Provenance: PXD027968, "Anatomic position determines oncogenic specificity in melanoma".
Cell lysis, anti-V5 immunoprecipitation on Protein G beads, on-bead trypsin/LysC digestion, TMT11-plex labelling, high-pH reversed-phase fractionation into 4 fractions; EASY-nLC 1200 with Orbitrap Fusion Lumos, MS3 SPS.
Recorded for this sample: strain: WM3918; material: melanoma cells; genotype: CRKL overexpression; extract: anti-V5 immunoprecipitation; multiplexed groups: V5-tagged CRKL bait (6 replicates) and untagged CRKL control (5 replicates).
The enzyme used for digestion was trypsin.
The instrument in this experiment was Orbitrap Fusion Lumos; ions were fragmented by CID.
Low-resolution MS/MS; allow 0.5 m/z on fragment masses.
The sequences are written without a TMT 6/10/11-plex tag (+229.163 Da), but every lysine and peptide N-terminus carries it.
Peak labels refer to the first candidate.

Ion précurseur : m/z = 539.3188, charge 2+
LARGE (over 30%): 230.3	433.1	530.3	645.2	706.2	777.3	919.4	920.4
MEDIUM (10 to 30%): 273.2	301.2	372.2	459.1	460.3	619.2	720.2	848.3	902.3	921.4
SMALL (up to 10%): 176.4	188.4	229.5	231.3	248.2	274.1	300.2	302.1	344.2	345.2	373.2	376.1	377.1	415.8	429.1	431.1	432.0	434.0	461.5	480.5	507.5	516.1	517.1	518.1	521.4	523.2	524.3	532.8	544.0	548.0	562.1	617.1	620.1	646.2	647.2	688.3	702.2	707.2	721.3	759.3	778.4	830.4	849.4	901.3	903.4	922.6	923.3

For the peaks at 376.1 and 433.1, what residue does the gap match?
With a residue mass of 57.0, glycine (G) matches the gap of 57.0.

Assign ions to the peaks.
376.1: y1 +K; 433.1: y2 +G; 562.1: y3 +E; 619.2: y4 +G; 706.2: y5 +S; 777.3: y6 +A; 372.2: b2 +AA; 459.1: b3 +S; 516.1: b4 +G; 645.2: b5 +E; 702.2: b6 +G; 759.3: y6-H2O; 344.2: a2; 431.1: a3; 301.2: b1 or y4-H2O++; 530.3: p-H2O++; 373.2: b2 M+1; 377.1: y1 M+1; 434.0: y2 M+1; 517.1: b4 M+1; 620.1: y4 M+1; 646.2: b5 M+1; 707.2: y5 M+1; 778.4: y6 M+1

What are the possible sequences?
AASGEGK
How sure: secure

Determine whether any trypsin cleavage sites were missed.
No missed cleavages.